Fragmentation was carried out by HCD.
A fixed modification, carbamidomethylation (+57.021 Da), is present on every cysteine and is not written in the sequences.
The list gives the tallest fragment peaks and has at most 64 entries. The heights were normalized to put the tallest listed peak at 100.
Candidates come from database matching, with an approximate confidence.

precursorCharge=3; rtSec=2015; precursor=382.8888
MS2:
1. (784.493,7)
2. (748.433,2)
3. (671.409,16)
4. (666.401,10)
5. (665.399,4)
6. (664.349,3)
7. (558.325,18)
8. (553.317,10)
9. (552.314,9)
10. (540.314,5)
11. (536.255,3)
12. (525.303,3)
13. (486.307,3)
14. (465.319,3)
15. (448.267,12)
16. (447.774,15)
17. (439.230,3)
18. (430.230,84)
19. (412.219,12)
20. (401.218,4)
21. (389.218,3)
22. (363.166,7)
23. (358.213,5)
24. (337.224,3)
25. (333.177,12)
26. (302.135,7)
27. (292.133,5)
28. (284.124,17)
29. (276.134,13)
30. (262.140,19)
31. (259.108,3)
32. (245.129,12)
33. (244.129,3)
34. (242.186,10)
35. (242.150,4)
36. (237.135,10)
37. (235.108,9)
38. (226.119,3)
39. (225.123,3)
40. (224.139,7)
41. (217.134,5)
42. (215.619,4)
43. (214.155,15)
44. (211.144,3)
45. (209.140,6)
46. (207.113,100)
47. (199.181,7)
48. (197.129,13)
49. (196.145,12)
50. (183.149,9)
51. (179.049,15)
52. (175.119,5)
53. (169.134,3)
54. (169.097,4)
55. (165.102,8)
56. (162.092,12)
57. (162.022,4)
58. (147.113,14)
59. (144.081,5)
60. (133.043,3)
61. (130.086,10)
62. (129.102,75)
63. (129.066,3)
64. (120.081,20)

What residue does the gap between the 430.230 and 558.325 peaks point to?
Gap 128.095: lysine (K), residue mass 128.095.

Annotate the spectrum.
| m/z | ion |
|---|---|
| 147.113 | y1 +K |
| 262.140 | y2 +D |
| 333.177 | y3 +A |
| 430.230 | y4 +P |
| 215.619 | y4++ |
| 558.325 | y5 +K |
| 671.409 | y6 +L |
| 784.493 | y7 +I |
| 235.108 | b2 +SF |
| 363.166 | b3 +Q |
| 129.102 | y1-H2O |
| 130.086 | y1-NH3 |
| 244.129 | y2-H2O |
| 412.219 | y4-H2O |
| 540.314 | y5-H2O |
| 447.774 | y8-H2O++ |
| 448.267 | y8-NH3++ |
| 207.113 | a2 |
| 169.097 | PA internal |
| 214.155 | QI-CO internal |
| 242.150 | QI internal |
| 242.186 | LK internal |
| 276.134 | FQ internal |
| 284.124 | PAD internal |
| 389.218 | FQI internal |
| 120.081 | Imm-F |

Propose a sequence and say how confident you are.
- SFQILKPADK | 99%

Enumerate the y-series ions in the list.
y1, y2, y3, y4, y5, y6 and y7.

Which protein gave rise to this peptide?
Serine/threonine-protein phosphatase PP1-alpha catalytic subunit (PPP1CA, P62136), residues 292 to 301.

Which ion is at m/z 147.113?
m/z 147.113 = y1; the last residue (K), charge 1+.

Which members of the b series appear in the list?
b2 and b3.